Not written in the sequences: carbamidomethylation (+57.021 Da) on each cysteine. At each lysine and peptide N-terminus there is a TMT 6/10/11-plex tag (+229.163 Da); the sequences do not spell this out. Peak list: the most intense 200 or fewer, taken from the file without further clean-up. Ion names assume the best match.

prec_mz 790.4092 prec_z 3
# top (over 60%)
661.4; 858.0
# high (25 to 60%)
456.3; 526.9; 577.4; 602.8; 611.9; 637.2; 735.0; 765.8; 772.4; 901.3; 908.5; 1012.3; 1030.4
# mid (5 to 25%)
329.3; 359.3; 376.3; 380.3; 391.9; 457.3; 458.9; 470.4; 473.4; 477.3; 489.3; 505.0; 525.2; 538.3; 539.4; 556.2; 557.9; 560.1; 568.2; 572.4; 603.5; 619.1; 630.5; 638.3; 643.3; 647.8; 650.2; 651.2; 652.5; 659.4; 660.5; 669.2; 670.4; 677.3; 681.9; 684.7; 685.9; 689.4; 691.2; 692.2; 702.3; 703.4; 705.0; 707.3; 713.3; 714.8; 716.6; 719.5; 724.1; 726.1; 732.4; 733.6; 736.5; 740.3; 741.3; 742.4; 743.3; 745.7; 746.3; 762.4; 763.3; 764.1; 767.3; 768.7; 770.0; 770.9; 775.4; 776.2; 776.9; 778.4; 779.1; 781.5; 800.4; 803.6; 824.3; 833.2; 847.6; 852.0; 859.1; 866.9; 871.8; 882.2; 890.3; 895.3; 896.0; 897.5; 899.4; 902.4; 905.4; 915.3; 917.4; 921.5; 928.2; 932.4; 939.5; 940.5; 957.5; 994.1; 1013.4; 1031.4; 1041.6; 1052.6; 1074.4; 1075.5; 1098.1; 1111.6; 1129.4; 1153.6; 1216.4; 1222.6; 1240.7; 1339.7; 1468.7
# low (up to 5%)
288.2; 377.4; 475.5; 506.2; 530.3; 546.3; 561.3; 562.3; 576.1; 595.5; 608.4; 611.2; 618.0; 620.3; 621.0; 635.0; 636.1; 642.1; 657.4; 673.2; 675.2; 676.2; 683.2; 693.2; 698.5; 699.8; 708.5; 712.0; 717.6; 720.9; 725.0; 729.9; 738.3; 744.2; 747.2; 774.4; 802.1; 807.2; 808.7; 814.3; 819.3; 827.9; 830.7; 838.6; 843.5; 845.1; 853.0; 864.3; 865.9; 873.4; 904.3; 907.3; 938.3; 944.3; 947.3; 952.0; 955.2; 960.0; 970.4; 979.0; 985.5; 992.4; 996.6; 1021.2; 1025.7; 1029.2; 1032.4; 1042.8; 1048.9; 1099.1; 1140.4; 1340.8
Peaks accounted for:
y2: 288.2
b1: 329.3
y4: 456.3
y4 isotope: 457.3
b3: 525.2
b8++: 526.9
b9++: 577.4
b10-H2O++: 611.9
y5: 637.2
y11++: 659.4
b11-H2O++: 661.4
b11++: 670.4
y6-H3PO4: 702.3
y6-H3PO4 isotope: 703.4
b12-H2O++: 726.1
b12++: 735.0
y6: 800.4
b14++ or y15++: 866.9
y7: 901.3
y7 isotope: 902.4
b15-H3PO4++: 908.5
b7-H2O: 921.5
y8-H3PO4: 932.4
b7: 939.5
b7 isotope: 940.5
b15++: 957.5
y8: 1030.4
y8 isotope: 1031.4
b8: 1052.6
b18++: 1098.1
y9: 1129.4
b9: 1153.6
b10: 1240.7
b11: 1339.7
b11 isotope: 1340.8
b12: 1468.7
Call: VPVLDEGLTSVETYT(+79.97)PAIR, high; else VPVLDEGLTSVET(+79.97)YTPAIR, very low
Chemical formula: C100[13C]4H171N23[15N]O36P; Theoretical neutral mass: 2368.2130 Da; Precursor error: -3.0 ppm; Bonds covered: 13 of 18; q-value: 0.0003; Source protein: Protein ELYS (AHCTF1, Q8WYP5); Location: 1428-1446; Measured neutral mass: 2368.206 Da

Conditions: In terms of species, the sample is from Homo sapiens. Conditions of this sample: strain: HEK293T; material: cells; extract: phosphopeptide enrichment (Fe-NTA); fraction: 5. Peptides were generated by digestion with trypsin. Measured on Orbitrap Fusion Lumos (CID). The fragment scans are low resolution (about ±0.5 m/z).